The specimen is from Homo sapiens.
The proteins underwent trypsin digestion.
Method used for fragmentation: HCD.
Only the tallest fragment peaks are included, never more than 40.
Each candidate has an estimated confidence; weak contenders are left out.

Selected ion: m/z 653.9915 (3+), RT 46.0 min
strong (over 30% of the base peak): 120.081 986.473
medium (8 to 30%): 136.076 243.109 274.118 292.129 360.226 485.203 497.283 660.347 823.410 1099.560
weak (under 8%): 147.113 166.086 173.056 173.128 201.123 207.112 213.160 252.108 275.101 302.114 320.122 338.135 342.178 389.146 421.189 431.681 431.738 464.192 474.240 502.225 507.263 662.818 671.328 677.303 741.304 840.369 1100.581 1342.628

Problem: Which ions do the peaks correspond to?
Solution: 120.081 Imm-F, 136.076 Imm-Y, 147.113 y1, 173.056 b2, 173.128 int. SL-CO, 201.123 int. SL, 213.160 int. LV, 243.109 int. NQ, 252.108 int. HN, 292.129 a3, 302.114 b3-H2O, 320.122 b3, 342.178 int. VNQ, 360.226 y3, 389.146 b4-H2O, 464.192 int. YYH, 497.283 y4, 502.225 b5-H2O, 660.347 y5, 662.818 y10-NH3^2+, 671.328 y10^2+, 823.410 y6, 986.473 y7, 1099.560 y8

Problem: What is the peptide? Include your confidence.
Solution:
#1 N(deam)GFSLVNQIYYYHNVK [99%]

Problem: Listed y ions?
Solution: y1, y3, y4, y5, y6, y7, y8 and y10.